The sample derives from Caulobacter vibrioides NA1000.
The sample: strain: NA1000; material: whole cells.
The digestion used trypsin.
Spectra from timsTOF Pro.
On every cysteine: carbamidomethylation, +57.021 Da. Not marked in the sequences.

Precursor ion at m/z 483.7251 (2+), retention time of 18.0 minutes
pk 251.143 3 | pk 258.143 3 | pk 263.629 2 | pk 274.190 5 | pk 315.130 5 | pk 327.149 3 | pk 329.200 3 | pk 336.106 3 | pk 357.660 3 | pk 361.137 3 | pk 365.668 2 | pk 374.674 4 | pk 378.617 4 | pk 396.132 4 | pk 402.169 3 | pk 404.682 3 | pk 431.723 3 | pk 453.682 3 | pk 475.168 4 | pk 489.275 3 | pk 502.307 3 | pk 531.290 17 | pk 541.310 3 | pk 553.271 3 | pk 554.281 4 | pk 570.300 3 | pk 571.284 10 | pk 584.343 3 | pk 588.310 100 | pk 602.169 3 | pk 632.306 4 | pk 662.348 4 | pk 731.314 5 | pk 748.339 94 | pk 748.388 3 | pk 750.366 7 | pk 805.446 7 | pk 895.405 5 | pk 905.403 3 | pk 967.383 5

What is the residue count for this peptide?
Residue count: 8.

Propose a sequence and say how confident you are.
{"AFCGQEVR": "very high, 99%"}

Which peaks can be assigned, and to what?
274.190,y2
315.130,internal-GQE
361.137,b3-H2O
365.668,y6-H2O²⁺
374.674,y6²⁺
531.290,y4
570.300,y5-H2O
571.284,y5-NH3
588.310,y5
731.314,y6-NH3
748.339,y6
895.405,y7

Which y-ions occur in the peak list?
y2, y4, y5, y6 and y7.

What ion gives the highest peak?
The ion y5 accounts for m/z 588.310: the last 5 residues (GQEVR), charge 1+.

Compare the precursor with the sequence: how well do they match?
Error -3.4 ppm vs. calculated m/z 483.7267.

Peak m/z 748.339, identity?
The annotation at m/z 748.339 is y6, which stands for the last 6 residues (CGQEVR), charge 1+.